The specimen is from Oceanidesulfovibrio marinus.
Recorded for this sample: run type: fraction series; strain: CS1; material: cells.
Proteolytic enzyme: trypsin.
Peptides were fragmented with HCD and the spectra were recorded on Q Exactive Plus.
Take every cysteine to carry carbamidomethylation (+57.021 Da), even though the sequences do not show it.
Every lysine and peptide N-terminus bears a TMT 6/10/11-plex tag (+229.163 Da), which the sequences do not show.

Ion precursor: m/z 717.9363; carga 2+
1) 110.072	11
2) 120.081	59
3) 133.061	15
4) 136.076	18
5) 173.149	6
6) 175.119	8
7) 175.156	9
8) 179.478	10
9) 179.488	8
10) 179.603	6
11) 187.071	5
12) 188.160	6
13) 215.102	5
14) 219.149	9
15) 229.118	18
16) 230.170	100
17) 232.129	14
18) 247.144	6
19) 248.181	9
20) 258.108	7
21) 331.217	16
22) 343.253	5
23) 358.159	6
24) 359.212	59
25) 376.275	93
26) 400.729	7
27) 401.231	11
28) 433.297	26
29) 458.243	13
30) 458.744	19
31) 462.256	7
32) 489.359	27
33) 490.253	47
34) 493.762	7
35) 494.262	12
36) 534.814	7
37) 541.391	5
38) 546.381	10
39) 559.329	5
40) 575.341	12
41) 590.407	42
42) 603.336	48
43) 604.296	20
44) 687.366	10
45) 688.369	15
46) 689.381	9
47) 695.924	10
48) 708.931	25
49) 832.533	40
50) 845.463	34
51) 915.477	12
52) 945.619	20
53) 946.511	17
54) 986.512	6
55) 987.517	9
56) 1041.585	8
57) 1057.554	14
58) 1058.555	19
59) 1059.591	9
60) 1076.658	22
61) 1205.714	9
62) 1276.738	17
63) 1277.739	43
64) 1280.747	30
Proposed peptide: EMLLETLK
How sure: secure, 99%
Modified residues: only the fixed ones
Matched intensity: 52%
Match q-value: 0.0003
Precursor neutral mass: 1433.858 Da
Order not fixed by the main ion series: L4-E5
Fragment matches: 376.275 is y1 +K; 489.359 is y2 +L; 590.407 is y3 +T; 832.533 is y5 +LE; 945.619 is y6 +L; 1076.658 is y7 +M; 359.212 is b1 +E; 490.253 is b2 +M; 603.336 is b3 +L; 845.463 is b5 +LE; 946.511 is b6 +T; 1059.591 is b7 +L; 1041.585 is b7-H2O; 331.217 is a1; 462.256 is a2; 575.341 is a3; 708.931 is prec-H2O++; 230.170 is intact tag
Likely interfering peptide: ESIELDAAFVN, charge 2, m/z 718.88; its peaks: 133.061 is y1; 232.129 is y2; 559.329 is b3; 688.369 is b4; 987.517 is b7; 1058.555 is b8